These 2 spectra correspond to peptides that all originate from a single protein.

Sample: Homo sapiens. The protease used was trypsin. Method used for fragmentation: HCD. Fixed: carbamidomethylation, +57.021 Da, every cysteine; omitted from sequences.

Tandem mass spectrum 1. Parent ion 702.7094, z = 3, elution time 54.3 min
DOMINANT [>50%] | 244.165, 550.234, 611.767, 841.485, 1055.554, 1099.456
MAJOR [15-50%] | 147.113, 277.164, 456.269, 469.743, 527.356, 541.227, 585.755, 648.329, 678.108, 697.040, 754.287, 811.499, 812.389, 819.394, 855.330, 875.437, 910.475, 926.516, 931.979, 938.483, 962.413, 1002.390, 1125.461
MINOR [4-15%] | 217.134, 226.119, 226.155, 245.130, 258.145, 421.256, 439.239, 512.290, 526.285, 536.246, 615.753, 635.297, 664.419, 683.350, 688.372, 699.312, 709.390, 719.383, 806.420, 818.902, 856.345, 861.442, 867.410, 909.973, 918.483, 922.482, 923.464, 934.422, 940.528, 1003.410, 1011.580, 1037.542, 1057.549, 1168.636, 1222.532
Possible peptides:
#1 [+43.0058]-KRGAPPSSNIEDFHGLLPK [0.99]
Fragment assignments:
244.165 → y2
1055.554 → y9
938.483 → b9
931.979 → b17++
469.743 → b9++
147.113 → y1
456.269 → b4
926.516 → y8
875.437 → b16++
527.356 → y5
277.164 → b5++
697.040 → precursor-NH3+++
648.329 → b12++
806.420 → b8-H2O
861.442 → y16++
664.419 → y6
1037.542 → y9-H2O
526.285 → b10++
818.902 → b15++
226.155 → y2-H2O
1168.636 → y10
923.464 → b17-NH3++
421.256 → int(HGLL)
226.119 → int(GAP)
439.239 → b4-NH3

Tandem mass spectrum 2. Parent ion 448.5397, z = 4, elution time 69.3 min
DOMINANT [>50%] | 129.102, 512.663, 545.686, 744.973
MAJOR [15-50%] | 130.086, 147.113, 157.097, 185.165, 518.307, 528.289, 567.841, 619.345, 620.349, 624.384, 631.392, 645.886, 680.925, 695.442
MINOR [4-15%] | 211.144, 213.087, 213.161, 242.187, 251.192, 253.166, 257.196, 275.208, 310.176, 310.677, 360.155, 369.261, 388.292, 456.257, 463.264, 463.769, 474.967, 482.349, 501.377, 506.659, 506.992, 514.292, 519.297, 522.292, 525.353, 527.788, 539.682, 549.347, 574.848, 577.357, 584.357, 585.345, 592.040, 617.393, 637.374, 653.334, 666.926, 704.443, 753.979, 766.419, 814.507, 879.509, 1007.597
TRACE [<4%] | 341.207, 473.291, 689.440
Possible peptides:
#1 [+43.0058]-LVLRIPNRGIDLLKK [0.99]
Fragment assignments:
129.102 → a1
545.686 → y14+++
512.663 → y13+++
147.113 → y1
130.086 → y1-NH3
185.165 → int(VL-CO)
157.097 → b1
645.886 → b11++
275.208 → y2
577.357 → y10++
637.374 → b11-NH3++
501.377 → y4
388.292 → y3
814.507 → b14-NH3++
369.261 → int(VLR)
653.334 → int(PNRGID)
211.144 → int(IP)
525.353 → b4
251.192 → y4++
482.349 → int(VLRI)
213.161 → int(VL)
474.967 → y12+++
242.187 → int(LK)
257.196 → y2-H2O

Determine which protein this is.
Matrin-3 (MATR3, P43243).

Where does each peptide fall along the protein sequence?
KRGAPPSSNIEDFHGLLPK (269-287), LVLRIPNRGIDLLKK (575-589).

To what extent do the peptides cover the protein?
Coverage: 34 of 847 residues, 4%.